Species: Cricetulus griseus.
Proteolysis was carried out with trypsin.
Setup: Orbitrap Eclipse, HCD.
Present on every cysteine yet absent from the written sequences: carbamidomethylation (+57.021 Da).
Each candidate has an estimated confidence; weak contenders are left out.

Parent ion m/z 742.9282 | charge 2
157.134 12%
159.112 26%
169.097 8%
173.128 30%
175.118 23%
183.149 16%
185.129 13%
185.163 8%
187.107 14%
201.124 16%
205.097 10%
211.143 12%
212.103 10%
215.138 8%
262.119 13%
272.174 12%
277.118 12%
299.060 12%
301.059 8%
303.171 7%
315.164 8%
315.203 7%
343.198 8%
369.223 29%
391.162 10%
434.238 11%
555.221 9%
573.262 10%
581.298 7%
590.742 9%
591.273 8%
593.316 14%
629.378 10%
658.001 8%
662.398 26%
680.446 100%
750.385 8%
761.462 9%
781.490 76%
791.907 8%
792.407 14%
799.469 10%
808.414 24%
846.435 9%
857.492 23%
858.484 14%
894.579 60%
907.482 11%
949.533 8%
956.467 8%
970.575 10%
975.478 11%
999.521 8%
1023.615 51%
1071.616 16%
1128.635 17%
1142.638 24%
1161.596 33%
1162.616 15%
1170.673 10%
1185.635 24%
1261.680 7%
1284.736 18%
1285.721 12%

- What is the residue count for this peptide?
  Residue count: 14.

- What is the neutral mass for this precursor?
  Result 1483.842 Da; calc: (m/z − 1.00728) × 2.

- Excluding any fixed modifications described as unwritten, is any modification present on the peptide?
  The answer is no.

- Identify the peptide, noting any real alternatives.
  ATGIATIEVFLPPR
Confidence: near certain, 99%

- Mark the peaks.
  369.223 = y3 | 1142.638 = y10 | 175.118 = y1 | 857.492 = y7 | 1071.616 = y9 | 272.174 = y2 | 212.103 = b3-H2O | 629.378 = y5 | 970.575 = y8 | 343.198 = b4 | 315.203 = a4

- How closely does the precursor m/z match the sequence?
  Calculation gives m/z 742.9272, hence an error of +1.3 ppm.

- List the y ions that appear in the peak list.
  y1, y2, y3, y5, y7, y8, y9 and y10.